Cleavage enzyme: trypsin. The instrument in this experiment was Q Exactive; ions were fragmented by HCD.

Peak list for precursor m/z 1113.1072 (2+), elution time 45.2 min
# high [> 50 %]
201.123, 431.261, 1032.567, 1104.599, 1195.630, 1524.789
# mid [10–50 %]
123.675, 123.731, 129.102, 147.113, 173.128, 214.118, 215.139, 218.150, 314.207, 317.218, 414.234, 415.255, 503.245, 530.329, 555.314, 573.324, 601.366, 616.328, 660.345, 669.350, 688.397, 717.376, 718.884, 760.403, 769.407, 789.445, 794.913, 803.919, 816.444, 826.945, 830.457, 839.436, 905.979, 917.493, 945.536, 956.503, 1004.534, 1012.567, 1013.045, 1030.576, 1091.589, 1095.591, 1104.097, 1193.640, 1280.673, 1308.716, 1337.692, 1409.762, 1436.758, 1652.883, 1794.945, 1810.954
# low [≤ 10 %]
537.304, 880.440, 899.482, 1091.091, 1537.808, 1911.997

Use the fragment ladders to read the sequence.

The precursor has m/z 1113.1072 and charge 2+, which gives a neutral mass of 2224.200 Da.

y ions: C-terminus first, starting mass water plus a proton (19.018):
y1 147.113: +128.095 = K
y2 218.150: +71.037 = A
y3 317.218: +99.068 = V
y4 431.261: +114.043 = N
y5 530.329: +99.068 = V
y6 601.366: +71.037 = A
y7 688.397: +87.031 = S
y8 789.445: +101.048 = T
y ion 945.536: +156.091 = possibly R, or G + V (order not shown)
y ion 1032.567: +87.031 = S
y ion 1195.630: +163.063 = Y
y ion 1308.716: +113.086 = L/I
y ion 1409.762: +101.046 = T
y ion 1524.789: +115.027 = D
y ion 1652.883: +128.094 = K
y ion 1810.954: +158.071 = possibly A + S, or G + T (order not shown)
y ion 1911.997: +101.043 = T
Last y -> MH+ (whole peptide): 313.21 = an unassigned stretch

b series, N-terminal residue first, counted from a proton (1.007):
b2 201.123: +200.116 = possibly L/I + S, or T + V (order not shown)
b3 314.207: +113.084 = L/I
b4 415.255: +101.048 = T
b6 573.324: +158.069 = possibly A + S, or G + T (order not shown)
b8 816.444: +243.120 = possibly D + K, or G + W, or R + S (order not shown)
b9 917.493: +101.049 = T
b10 1030.576: +113.083 = L/I
b11 1193.640: +163.064 = Y
b12 1280.673: +87.033 = S
b13 1337.692: +57.019 = G
b14 1436.758: +99.066 = V
b15 1537.808: +101.050 = T
b ion 1794.945: +257.137 = possibly E + K, or R + T (order not shown)

Partial sequence: [200.116]LT[158.069]KDTLYSGVTSAVNVAK. L is written for L/I.

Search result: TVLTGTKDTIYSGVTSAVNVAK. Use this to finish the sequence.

200.116 Da is TV, whose residues add up to 200.116.
158.069 Da is GT, whose residues add up to 158.069.
The peptide's calculated mass is 2224.195 Da.

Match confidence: confident
Peak annotations: y1-18 = 129.102, y1 = 147.113, a2 = 173.128, b2 = 201.123, VN internal = 214.118, LT internal = 215.139, y2 = 218.150, b3 = 314.207, y3 = 317.218, y4-17 = 414.234, b4 = 415.255, y4 = 431.261, y5 = 530.329, b6-18 = 555.314, b6 = 573.324, y6 = 601.366, b13-18^2 = 660.345, b13^2 = 669.350, y7 = 688.397, b14^2 = 718.884, b15-18^2 = 760.403, b15^2 = 769.407, y8 = 789.445, b16-18^2 = 803.919, b8 = 816.444, y16^2 = 826.945, b17-18^2 = 839.436, b9-18 = 899.482, y18^2 = 905.979, b9 = 917.493, y10 = 945.536, y19^2 = 956.503, b20^2 = 1004.534, b10-18 = 1012.567, y20^2 = 1013.045, b10 = 1030.576, y11 = 1032.567, prec-18^2 = 1104.097, prec-17^2 = 1104.599, b11 = 1193.640, y12 = 1195.630, b12 = 1280.673, y13 = 1308.716, b13 = 1337.692, y14 = 1409.762, b14 = 1436.758, y15 = 1524.789, b15 = 1537.808, y16 = 1652.883, b18 = 1794.945, y18 = 1810.954, y19 = 1911.997